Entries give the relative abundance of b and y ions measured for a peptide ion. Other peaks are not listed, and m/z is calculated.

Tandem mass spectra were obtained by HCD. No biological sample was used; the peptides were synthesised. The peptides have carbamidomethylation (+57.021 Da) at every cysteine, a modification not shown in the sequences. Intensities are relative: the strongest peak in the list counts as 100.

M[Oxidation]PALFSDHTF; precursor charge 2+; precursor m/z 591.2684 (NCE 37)
166.086,40 = y(1) / 245.095,100 = b(2) / 267.134,41 = y(2) / 316.133,63 = b(3) / 404.193,44 = y(3) / 429.217,18 = b(4) / 458.205,5 = b(8)(2+) / 508.729,5 = b(9)(2+)
517.751,6 = y(9)(2+) / 519.220,11 = y(4) / 576.285,6 = b(5) / 606.252,42 = y(5) / 753.320,49 = y(6) / 778.344,16 = b(7) / 866.404,28 = y(7) / 937.441,27 = y(8)
1034.494,16 = y(9)

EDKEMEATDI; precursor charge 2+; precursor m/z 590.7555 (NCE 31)
132.102,56 = y(1) / 245.077,4 = b(2) / 247.129,100 = y(2) / 348.177,16 = y(3) / 373.172,3 = b(3) / 419.214,4 = y(4) / 502.214,12 = b(4) / 633.255,12 = b(5)
762.297,17 = b(6) / 833.335,12 = b(7) / 934.382,10 = b(8) / 936.434,8 = y(8) / 1049.409,32 = b(9)

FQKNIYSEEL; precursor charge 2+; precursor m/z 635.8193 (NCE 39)
132.102,100 = y(1) / 261.145,11 = y(2) / 276.134,66 = b(2) / 390.187,1 = y(3) / 397.713,1 = b(6)(2+) / 404.229,11 = b(3) / 518.272,63 = b(4) / 570.272,7 = b(9)(2+)
631.356,27 = b(5) / 794.420,8 = b(6) / 881.452,4 = b(7) / 995.504,3 = y(8) / 1010.494,3 = b(8)

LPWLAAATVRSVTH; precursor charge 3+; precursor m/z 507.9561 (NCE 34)
129.066,1 = y(2)(2+) / 156.077,98 = y(1) / 211.144,21 = b(2) / 257.124,21 = y(2) / 300.167,22 = y(5)(2+) / 356.193,1 = y(3) / 397.223,29 = b(3) / 400.225,3 = y(7)(2+)
435.743,12 = y(8)(2+) / 443.225,4 = y(4) / 471.262,39 = y(9)(2+) / 506.780,83 = y(10)(2+) / 510.307,4 = b(4) / 540.322,2 = b(10)(2+) / 563.322,100 = y(11)(2+) / 581.345,1 = b(5)
599.326,8 = y(5) / 656.362,38 = y(12)(2+) / 698.394,8 = y(6) / 704.888,6 = y(13)(2+) / 799.442,19 = y(7) / 870.479,25 = y(8) / 941.516,31 = y(9) / 1012.553,48 = y(10)
1125.637,14 = y(11)

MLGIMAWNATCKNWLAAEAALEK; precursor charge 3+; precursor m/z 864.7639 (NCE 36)
147.113,17 = y(1) / 245.132,46 = b(2) / 276.155,19 = y(2) / 302.153,100 = b(3) / 389.239,20 = y(3) / 415.237,5 = b(4) / 460.277,15 = y(4) / 531.314,16 = y(5)
617.315,3 = b(6) / 660.356,11 = y(6) / 731.393,21 = y(7) / 802.430,27 = y(8) / 915.515,19 = y(9) / 988.474,7 = b(9) / 988.488,7 = y(17)(2+) / 1024.007,4 = y(18)(2+)
1101.594,11 = y(10) / 1215.637,10 = y(11) / 1343.732,5 = y(12) / 1503.762,5 = y(13)

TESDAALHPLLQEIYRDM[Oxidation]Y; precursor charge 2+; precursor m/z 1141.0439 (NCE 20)
575.231,12 = b(6) / 688.315,21 = b(7) / 763.308,8 = y(5) / 797.390,30 = y(12)(2+) / 825.374,100 = b(8) / 853.932,6 = y(13)(2+) / 876.392,9 = y(6) / 889.451,7 = y(14)(2+)
919.476,11 = b(16)(2+) / 924.969,36 = y(15)(2+) / 976.989,16 = b(17)(2+) / 1005.435,7 = y(7) / 1025.999,21 = y(17)(2+) / 1035.510,7 = b(10) / 1050.507,16 = b(18)(2+) / 1133.493,28 = y(8)
1148.595,7 = b(11) / 1246.577,6 = y(9) / 1276.653,4 = b(12) / 1405.696,5 = b(13) / 1456.714,73 = y(11) / 1518.780,6 = b(14) / 1593.773,19 = y(12) / 1681.843,3 = b(15)
1777.894,3 = y(14)